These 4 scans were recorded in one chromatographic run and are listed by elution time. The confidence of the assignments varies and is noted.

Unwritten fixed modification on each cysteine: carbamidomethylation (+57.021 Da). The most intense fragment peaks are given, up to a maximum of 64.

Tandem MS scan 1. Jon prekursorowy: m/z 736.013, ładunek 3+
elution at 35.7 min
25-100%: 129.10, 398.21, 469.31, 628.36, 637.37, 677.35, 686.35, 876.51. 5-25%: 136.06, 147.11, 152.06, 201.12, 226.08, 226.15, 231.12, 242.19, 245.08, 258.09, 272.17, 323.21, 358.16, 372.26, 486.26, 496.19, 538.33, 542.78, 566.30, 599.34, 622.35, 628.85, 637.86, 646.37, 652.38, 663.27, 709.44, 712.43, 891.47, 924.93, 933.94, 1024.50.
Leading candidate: LKEDILENEDEQNS(+79.97)PPKK 99%
Chemical formula: C90H149N24O38P
Calculated mass: 2205.0202 Da
Observed mass: 2205.017 Da
Assigned peaks: [(129.10, "y(1)-18"), (147.11, "y(1)"), (242.19, "b(2)"), (323.21, "int PPK"), (358.16, "int EDI"), (372.26, "y(3)"), (469.31, "y(4)"), (486.26, "b(4)"), (538.33, "y(5)-98"), (542.78, "b(9)^2"), (599.34, "b(5)"), (652.38, "y(6)-98"), (712.43, "b(6)"), (933.94, "y(16)-98^2"), (1024.50, "y(9)-98")]

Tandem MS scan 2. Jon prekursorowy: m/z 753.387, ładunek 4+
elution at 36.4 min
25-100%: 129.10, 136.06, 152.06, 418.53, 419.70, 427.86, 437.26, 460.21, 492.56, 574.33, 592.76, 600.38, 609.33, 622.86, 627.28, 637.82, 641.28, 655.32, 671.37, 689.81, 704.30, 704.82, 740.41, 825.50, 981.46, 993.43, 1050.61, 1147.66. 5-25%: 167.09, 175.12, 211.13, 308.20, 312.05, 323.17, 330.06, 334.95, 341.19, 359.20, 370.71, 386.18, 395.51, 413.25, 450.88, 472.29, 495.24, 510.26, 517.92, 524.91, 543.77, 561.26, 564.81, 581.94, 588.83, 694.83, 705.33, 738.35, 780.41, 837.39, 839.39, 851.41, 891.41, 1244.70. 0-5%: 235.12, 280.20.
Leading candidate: VISHDRDS(+79.97)PPPPPPPPPPPQPQPSLKR 85%; else VIS(+79.97)HDRDSPPPPPPPPPPPQPQPSLKR 10%
Chemical formula: C133H209N38O40P
Calculated mass: 3009.5226 Da
Observed mass: 3009.519 Da
Assigned peaks (best match): [(175.12, "y(1)"), (323.17, "int PPQ"), (395.51, "b(10)^3"), (413.25, "y(7)^2"), (427.86, "b(11)^3"), (437.26, "b(4)"), (460.21, "b(12)^3"), (492.56, "b(13)^3"), (495.24, "b(9)-98^2"), (524.91, "b(14)^3"), (543.77, "b(10)-98^2"), (574.33, "y(10)^2"), (592.76, "b(10)^2"), (600.38, "y(5)"), (622.86, "y(11)^2"), (641.28, "b(11)^2"), (689.81, "b(12)^2"), (738.35, "b(13)^2"), (825.50, "y(7)"), (1050.61, "y(9)"), (1147.66, "y(10)"), (1244.70, "y(11)")]

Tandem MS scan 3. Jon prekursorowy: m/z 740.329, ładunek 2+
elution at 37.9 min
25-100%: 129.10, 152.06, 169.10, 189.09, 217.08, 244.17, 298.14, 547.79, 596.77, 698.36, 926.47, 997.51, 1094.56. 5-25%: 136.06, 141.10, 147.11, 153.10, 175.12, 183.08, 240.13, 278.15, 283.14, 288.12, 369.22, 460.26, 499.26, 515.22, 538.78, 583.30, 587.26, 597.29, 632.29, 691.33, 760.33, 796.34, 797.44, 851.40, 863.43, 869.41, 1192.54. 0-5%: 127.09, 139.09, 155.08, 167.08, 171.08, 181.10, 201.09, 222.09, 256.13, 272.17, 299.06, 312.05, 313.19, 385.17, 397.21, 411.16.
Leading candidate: SEAPAEVTHFS(+79.97)PK 99%
Chemical formula: C62H95N16O24P
Calculated mass: 1478.6443 Da
Observed mass: 1478.643 Da
Assigned peaks: [(129.10, "y(1)-18"), (141.10, "int AP-28"), (147.11, "y(1)"), (169.10, "int AP"), (183.08, "int EA-18"), (189.09, "a(2)"), (201.09, "int EA"), (217.08, "b(2)"), (240.13, "int APA"), (244.17, "y(2)"), (288.12, "b(3)"), (298.14, "int EAP"), (313.19, "y(3)-98"), (385.17, "b(4)"), (397.21, "int PAEV"), (411.16, "y(3)"), (460.26, "y(4)-98"), (499.26, "y(9)-98^2"), (547.79, "y(10)-98^2"), (583.30, "y(11)-98^2"), (596.77, "y(10)^2"), (632.29, "y(11)^2"), (698.36, "y(6)-98"), (796.34, "y(6)"), (926.47, "y(8)-98"), (997.51, "y(9)-98"), (1094.56, "y(10)-98"), (1192.54, "y(10)")]

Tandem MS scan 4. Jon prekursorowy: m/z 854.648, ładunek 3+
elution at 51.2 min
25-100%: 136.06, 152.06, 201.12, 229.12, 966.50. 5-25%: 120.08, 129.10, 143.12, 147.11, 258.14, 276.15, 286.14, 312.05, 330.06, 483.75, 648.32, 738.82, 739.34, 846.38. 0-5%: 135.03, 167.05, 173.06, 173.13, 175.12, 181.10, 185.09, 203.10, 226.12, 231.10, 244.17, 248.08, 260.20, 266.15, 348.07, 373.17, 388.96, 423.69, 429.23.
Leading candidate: DLGST(+79.97)EDGDGTDDFLT(+79.97)DKEDEK 40%; else DLGSTEDGDGT(+79.97)DDFLT(+79.97)DKEDEK 30%; else DLGS(+79.97)TEDGDGTDDFLT(+79.97)DKEDEK 15%
Observed mass: 2560.922 Da
Assigned peaks (best match): [(120.08, "F immonium"), (129.10, "y(1)-18"), (147.11, "y(1)"), (173.06, "int DG"), (201.12, "a(2)"), (229.12, "b(2)"), (258.14, "a(3)"), (276.15, "y(2)"), (286.14, "b(3)"), (373.17, "b(4)"), (648.32, "y(5)"), (846.38, "y(7)-98")]

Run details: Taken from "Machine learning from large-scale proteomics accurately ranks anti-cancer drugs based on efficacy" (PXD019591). The biological source of the sample is Homo sapiens. Experimental condition: material: cancer cell line. Digestion was done with trypsin. Spectra from Q Exactive Plus.